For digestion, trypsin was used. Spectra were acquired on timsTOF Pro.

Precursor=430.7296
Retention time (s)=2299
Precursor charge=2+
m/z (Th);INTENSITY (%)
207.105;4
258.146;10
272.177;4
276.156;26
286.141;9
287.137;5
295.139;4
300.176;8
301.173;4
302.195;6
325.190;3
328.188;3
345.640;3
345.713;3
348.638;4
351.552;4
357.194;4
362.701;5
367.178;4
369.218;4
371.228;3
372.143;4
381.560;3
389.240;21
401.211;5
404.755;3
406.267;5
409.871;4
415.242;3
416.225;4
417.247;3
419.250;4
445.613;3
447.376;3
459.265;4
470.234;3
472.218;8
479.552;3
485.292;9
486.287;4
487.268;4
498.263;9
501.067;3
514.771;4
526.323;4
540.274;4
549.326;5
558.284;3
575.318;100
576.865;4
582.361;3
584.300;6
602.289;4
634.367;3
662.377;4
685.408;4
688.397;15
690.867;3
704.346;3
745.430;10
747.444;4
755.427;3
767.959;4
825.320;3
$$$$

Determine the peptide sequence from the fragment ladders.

The neutral mass is 859.445 Da for the 2+ precursor at m/z 430.7296.

Beginning at water plus a proton (19.018), read the y ions from the C-terminus:
y2 276.156: +257.138 = maybe E + K, or R + T; order not shown
y3 389.240: +113.084 = L/I
y4 575.318: +186.078 = W
y5 688.397: +113.079 = L/I
y6 745.430: +57.033 = G
Subtract the last y ion from the whole peptide (MH+): 115.02 = D

The b series goes from the N-terminus, and its starting value is a proton (1.007):
b(n) 286.141: +285.134 = maybe E + R, or V + W; order not shown
b(n) 472.218: +186.077 = W
From the final b ion to the whole peptide (MH+ minus water): 370.22 = unidentified residues

Result: DGLWL<257.138>, incomplete where a mass is shown. Mass does not tell L from I, so L stands for either.

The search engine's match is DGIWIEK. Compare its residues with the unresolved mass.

257.138 = EK (calculated 257.138)
Whole peptide: calculated 859.444 Da, measured 859.445.

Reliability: 0.99
Fragment annotation: 258.146 = a3+; 276.156 = y2+; 286.141 = b3+; 357.194 = internal-GIW; 371.228 = y3-H2O+; 389.240 = y3+; 472.218 = b4+; 558.284 = y4-NH3+; 575.318 = y4+; 688.397 = y5+; 745.430 = y6+